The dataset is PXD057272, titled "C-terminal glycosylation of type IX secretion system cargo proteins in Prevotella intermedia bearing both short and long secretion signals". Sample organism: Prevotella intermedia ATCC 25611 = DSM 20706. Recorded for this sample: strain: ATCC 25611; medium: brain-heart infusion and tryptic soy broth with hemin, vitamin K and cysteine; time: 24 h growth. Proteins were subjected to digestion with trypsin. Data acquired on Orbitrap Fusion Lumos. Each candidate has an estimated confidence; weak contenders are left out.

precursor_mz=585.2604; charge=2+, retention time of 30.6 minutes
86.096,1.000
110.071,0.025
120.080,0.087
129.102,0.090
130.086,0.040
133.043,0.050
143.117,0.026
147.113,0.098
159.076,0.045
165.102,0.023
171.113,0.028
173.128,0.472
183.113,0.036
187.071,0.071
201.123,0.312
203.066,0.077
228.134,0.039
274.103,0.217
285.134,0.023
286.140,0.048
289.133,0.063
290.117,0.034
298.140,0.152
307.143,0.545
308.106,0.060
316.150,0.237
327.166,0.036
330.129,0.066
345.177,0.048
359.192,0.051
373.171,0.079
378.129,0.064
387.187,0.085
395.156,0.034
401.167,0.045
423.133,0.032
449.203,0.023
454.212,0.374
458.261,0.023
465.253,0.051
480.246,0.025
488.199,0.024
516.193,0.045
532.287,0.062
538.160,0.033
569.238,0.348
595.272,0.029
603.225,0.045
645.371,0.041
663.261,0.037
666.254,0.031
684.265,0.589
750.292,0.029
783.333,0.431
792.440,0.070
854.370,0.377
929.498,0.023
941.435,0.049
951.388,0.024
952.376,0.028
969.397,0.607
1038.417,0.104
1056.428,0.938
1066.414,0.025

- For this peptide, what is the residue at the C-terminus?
  Lysine (K).

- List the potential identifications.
  * ISDAVDDFC[+57.0215]K | confident, 99%

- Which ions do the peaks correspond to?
  147.11 y1 +K | 307.14 y2 +C[+57.0215] | 454.21 y3 +F | 569.24 y4 +D | 684.27 y5 +D | 783.33 y6 +V | 854.37 y7 +A | 969.40 y8 +D | 1056.43 y9 +S | 201.12 b2 +IS | 316.15 b3 +D | 387.19 b4 +A | 129.10 y1-H2O | 130.09 y1-NH3 | 289.13 y2-H2O | 290.12 y2-NH3 | 666.25 y5-H2O | 951.39 y8-H2O | 952.38 y8-NH3 | 1038.42 y9-H2O | 183.11 b2-H2O | 298.14 b3-H2O | 173.13 a2 | 359.19 a4 | 143.12 int(AV-CO) | 159.08 int(DA-CO) | 171.11 int(AV) | 187.07 int(DA) | 203.07 int(SD) | 274.10 int(SDA) | 286.14 int(DAV) | 308.11 int(FC[+57.0215]) | 330.13 int(VDD) | 373.17 int(SDAV) | 378.13 int(DDF) | 401.17 int(DAVD) | 423.13 int(DFC[+57.0215]) | 538.16 int(DDFC[+57.0215]) | 86.10 imm L/I | 120.08 imm F | 133.04 imm C(cam)
Another precursor seems to contribute: KIHFLPPYR, charge 2, m/z 585.84; its peaks: 532.29 y4 | 645.37 y5 | 792.44 y6 | 929.50 y7